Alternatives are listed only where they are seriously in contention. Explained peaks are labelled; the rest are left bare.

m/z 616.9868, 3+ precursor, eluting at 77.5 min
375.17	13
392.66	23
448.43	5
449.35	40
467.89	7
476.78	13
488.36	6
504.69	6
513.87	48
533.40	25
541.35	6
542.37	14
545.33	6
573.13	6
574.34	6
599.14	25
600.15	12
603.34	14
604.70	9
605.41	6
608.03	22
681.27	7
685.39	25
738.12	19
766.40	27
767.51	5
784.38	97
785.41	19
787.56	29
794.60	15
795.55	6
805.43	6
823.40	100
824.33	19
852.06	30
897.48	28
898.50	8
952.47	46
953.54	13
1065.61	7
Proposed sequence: unassigned
Precursor neutral mass: 1847.939 Da

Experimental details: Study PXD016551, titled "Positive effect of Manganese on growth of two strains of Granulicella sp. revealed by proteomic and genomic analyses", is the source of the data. Source species: Granulicella sp. Cells bead-beaten in TE buffer, cytosolic proteins separated by SDS-PAGE, lanes cut into 10 slices, in-gel trypsin digestion; EASY-nLC II 76 min gradient, LTQ Orbitrap Velos, data-dependent top-20 CID, positive mode. The sample: strain: 5B5; genome: CP046444; material: cells (cytosolic protein extract); time: day 4 of growth; medium: PSYL5 medium. Digestion enzyme: trypsin. Which instrument and fragmentation? LTQ Orbitrap Velos and CID. Low-resolution MS/MS; allow 0.5 m/z on fragment masses.